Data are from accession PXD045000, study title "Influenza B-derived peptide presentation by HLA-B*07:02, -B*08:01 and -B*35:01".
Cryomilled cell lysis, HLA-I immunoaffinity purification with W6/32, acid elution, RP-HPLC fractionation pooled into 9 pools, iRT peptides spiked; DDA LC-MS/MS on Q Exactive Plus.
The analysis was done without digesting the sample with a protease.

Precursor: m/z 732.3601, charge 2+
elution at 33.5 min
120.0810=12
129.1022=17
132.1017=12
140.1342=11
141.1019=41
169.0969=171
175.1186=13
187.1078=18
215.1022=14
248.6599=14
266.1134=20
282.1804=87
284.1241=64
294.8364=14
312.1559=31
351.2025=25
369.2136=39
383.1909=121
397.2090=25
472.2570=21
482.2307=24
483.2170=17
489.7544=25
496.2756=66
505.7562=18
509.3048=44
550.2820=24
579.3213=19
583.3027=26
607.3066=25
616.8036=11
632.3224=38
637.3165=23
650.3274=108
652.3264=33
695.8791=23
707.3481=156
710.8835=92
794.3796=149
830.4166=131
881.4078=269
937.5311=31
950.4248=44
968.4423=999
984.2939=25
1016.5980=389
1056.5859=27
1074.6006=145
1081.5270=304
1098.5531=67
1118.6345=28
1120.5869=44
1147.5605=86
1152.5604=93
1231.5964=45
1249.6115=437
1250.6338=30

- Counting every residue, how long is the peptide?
  It has 15 residues.

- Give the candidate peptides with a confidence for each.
  VDPAISSSGPAGSYR (confident, 99%)

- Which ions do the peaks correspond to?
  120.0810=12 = unassigned
129.1022=17 = unassigned
132.1017=12 = unassigned
140.1342=11 = unassigned
141.1019=41 = internal-PA-CO
169.0969=171 = internal-PA
175.1186=13 = y1
187.1078=18 = a2
215.1022=14 = b2
248.6599=14 = unassigned
266.1134=20 = unassigned
282.1804=87 = internal-PAI
284.1241=64 = internal-DPA
294.8364=14 = unassigned
312.1559=31 = b3
351.2025=25 = unassigned
369.2136=39 = internal-PAIS
383.1909=121 = b4
397.2090=25 = internal-DPAI
472.2570=21 = unassigned
482.2307=24 = y4
483.2170=17 = unassigned
489.7544=25 = unassigned
496.2756=66 = b5
505.7562=18 = unassigned
509.3048=44 = unassigned
550.2820=24 = unassigned
579.3213=19 = unassigned
583.3027=26 = b6
607.3066=25 = unassigned
616.8036=11 = y13-NH3(2+)
632.3224=38 = y6-H2O
637.3165=23 = unassigned
650.3274=108 = y6
652.3264=33 = b7-H2O
695.8791=23 = unassigned
707.3481=156 = y7
710.8835=92 = unassigned
794.3796=149 = y8
830.4166=131 = unassigned
881.4078=269 = y9
937.5311=31 = unassigned
950.4248=44 = y10-H2O
968.4423=999 = y10
984.2939=25 = unassigned
1016.5980=389 = unassigned
1056.5859=27 = unassigned
1074.6006=145 = unassigned
1081.5270=304 = y11
1098.5531=67 = unassigned
1118.6345=28 = unassigned
1120.5869=44 = unassigned
1147.5605=86 = unassigned
1152.5604=93 = y12
1231.5964=45 = y13-H2O
1249.6115=437 = y13
1250.6338=30 = unassigned

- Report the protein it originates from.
  Lysosomal alpha-glucosidase (GAA, P10253), residues 442 to 456.

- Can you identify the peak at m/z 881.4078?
  The peak at m/z 881.4078 comes from y9, that is, the last 9 residues (SSGPAGSYR), charge 1+.

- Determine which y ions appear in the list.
  y1, y4, y6, y7, y8, y9, y10, y11, y12 and y13.